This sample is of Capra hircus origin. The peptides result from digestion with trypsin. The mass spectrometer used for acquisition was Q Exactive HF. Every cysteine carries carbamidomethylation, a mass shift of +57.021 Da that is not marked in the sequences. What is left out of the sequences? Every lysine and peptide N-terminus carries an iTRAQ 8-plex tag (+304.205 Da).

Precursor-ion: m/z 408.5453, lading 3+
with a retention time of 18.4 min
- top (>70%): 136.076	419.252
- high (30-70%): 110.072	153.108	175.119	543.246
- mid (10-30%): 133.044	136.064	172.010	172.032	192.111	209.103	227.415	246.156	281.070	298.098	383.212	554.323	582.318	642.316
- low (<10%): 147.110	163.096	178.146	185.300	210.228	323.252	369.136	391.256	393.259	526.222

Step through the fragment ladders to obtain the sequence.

Neutral mass 1222.614 Da (precursor m/z 408.5453, 3+).

y ions in order from the C-terminus, measured from water plus a proton (19.018):
y1 175.119: +156.101 = R
y2 246.156: +71.037 = A
y3 383.212: +137.056 = H
y4 543.246: +160.034 = C(+57.02)
y5 642.316: +99.070 = V
Last y -> MH+ (whole peptide): 581.31 = maybe N + Y, after taking off the terminal +304.21; order not shown

b series | from N-terminus | start H+ (1.007):
b1 419.252: +418.245 = N with the terminal +304.21
b2 582.318: +163.066 = Y

Peptide: NYVCHAR | calculated mass: 1222.618 Da.

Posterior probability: 0.99
Annotated peaks:
H immonium 110.072
C(cam) immonium 133.044
Y immonium 136.076
y1 175.119
y3^2 192.111
int(HA) 209.103
y2 246.156
int(CH) 298.098
int(CHA) 369.136
y3 383.212
a1 391.256
b1 419.252
y4-17 526.222
y4 543.246
a2 554.323
b2 582.318
y5 642.316